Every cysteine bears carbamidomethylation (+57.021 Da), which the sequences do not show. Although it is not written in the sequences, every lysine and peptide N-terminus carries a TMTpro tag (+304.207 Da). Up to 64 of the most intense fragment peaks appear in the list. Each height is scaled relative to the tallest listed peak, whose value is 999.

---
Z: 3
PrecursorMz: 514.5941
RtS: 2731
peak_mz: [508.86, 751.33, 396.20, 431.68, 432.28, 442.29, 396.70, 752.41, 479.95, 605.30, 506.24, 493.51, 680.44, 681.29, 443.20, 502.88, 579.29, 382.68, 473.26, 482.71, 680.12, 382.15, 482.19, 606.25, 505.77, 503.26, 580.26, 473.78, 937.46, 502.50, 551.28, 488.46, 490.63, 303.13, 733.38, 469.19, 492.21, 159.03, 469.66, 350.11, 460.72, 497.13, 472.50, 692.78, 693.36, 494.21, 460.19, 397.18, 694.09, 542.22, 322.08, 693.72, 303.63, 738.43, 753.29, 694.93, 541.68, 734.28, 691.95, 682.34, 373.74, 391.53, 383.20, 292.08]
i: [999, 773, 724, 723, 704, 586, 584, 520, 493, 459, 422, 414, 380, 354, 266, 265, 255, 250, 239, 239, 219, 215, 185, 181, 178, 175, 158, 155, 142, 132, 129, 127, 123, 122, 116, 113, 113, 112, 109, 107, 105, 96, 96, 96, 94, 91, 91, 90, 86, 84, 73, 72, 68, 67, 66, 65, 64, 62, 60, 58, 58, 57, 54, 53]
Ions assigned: 159.03 (imm. W); 303.13 (b2(2+)); 396.20 (b3(2+)); 431.68 (b4(2+)); 442.29 (b1); 469.19 (y8(2+)); 473.26 (b5-H2O(2+)); 482.71 (b5(2+)); 492.21 (y4); 508.86 (precursor-H2O(3+)); 541.68 (y9-H2O(2+)); 579.29 (y5); 605.30 (b2); 606.25 (b2 13C); 680.44 (y6); 733.38 (y7-H2O); 751.33 (y7); 937.46 (y8)
Leading candidate: HYWATSTSER
Certainty: almost certain, 99%
Close rivals: nothing close
Cleavages seen: 6 of 9; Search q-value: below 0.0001; Protein match: Phytanoyl-CoA dioxygenase (KY5_6720, A0A291QJJ7)

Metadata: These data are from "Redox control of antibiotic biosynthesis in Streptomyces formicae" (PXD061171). Biological source: Streptomyces formicae. Sample conditions: material: whole-cell biomass; medium: SFM agar; time: 5 days growth. Digestion was done with trypsin. Fragment spectra were generated by CID and measured on Orbitrap Eclipse. Expect fragment mass errors of up to 0.5 m/z.